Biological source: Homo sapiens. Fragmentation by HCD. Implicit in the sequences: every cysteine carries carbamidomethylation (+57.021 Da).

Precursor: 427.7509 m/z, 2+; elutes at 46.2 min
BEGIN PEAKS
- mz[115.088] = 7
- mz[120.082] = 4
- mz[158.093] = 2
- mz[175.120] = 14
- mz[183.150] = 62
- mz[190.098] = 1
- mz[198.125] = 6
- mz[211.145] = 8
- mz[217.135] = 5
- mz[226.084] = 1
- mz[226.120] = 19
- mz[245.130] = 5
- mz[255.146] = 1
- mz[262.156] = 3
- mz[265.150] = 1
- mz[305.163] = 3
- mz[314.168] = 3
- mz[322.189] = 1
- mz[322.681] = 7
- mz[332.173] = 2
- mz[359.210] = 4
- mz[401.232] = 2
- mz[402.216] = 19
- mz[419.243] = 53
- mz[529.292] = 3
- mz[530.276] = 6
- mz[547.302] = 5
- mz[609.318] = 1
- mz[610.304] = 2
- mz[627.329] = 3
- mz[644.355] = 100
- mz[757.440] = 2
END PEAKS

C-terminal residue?
The residue is arginine (R).

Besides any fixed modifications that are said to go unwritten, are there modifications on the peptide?
No reportable modification.

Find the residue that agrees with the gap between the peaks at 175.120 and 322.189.
Difference 147.069, in line with phenylalanine (F) (residue mass 147.068).

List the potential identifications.
PIPQPFR 0.99

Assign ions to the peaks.
644.355 (y5), 183.150 (a2), 419.243 (y3), 402.216 (y3-NH3), 226.120 (internal PQ), 175.120 (y1), 211.145 (b2), 322.681 (y5++), 530.276 (y4-NH3), 198.125 (internal PQ-CO), 245.130 (internal PF), 547.302 (y4), 217.135 (internal PF-CO), 120.082 (F immonium), 627.329 (y5-NH3), 305.163 (y2-NH3), 314.168 (y5-NH3++), 529.292 (y4-H2O), 401.232 (y3-H2O), 158.093 (y1-NH3), 757.440 (y6), 322.189 (y2)

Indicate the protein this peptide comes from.
Serine/threonine-protein kinase B-raf (BRAF, P15056), residues 341 to 347.

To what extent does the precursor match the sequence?
The m/z calculates to 427.7478, so the error is +7.3 ppm.

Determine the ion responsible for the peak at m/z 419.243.
m/z: 419.243 | Ion: y3 | Description: the last 3 residues (PFR), charge 1+

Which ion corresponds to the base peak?
At m/z 644.355 the ion is y5, which denotes the last 5 residues (PQPFR), charge 1+.